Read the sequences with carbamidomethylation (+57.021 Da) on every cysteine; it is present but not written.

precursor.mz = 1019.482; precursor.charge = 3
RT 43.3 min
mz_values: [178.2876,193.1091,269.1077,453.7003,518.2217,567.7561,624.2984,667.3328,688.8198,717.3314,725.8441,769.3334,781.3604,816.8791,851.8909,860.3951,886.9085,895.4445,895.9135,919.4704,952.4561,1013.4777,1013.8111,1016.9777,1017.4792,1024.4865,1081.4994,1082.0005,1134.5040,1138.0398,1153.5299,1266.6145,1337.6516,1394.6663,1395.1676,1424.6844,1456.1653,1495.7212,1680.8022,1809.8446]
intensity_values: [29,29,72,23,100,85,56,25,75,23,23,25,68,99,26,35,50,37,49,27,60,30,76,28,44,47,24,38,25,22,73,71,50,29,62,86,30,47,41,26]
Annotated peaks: y5 667.3328 | y7 895.4445 | y8 1024.4865 | y9 1153.5299 | y10 1266.6145 | y11 1337.6516 | y12 1424.6844 | y13 1495.7212 | y15 1680.8022 | y16 1809.8446 | y26++ 1394.6663 | b2 269.1077 | b8 769.3334 | b9++ 453.7003 | b10++ 518.2217 | b11 1134.5040 | b11++ 567.7561 | b12++ 624.2984 | b13++ 688.8198 | b14++ 717.3314 | b15++ 781.3604 | b16++ 816.8791 | b17++ 860.3951 | b18++ 895.9135 | b19++ 952.4561 | b20++ 1016.9777 | b21++ 1081.4994 | b22++ 1138.0398 | b18-H2O++ 886.9085 | prec-H2O+++ 1013.4777 | prec-NH3+++ 1013.8111 | b20++ iso1 1017.4792 | b21++ iso1 1082.0005 | y26++ iso1 1395.1676
Proposed peptides:
  HMTADAAAHEVIEGQASALEELDDEYLK (secure, 99%)
PTMs: none; Elemental formula: C130H202N34O49S; Theoretical neutral mass: 3055.4081 Da; Explained intensity: 91%; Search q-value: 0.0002; Source protein: Phosphoenolpyruvate-protein phosphotransferase (ptsI, P08839); Protein positions: 97-124; Organism: Escherichia coli; Stretches of unproven order: H1-M2, T3-A8, D24-K28

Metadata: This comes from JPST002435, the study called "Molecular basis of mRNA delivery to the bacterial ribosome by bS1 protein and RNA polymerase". The sample is from Escherichia coli. Recorded for this sample: fraction: peptide SEC fraction 6. Digestion enzyme: trypsin. Data were collected with HCD fragmentation on Orbitrap Fusion Lumos.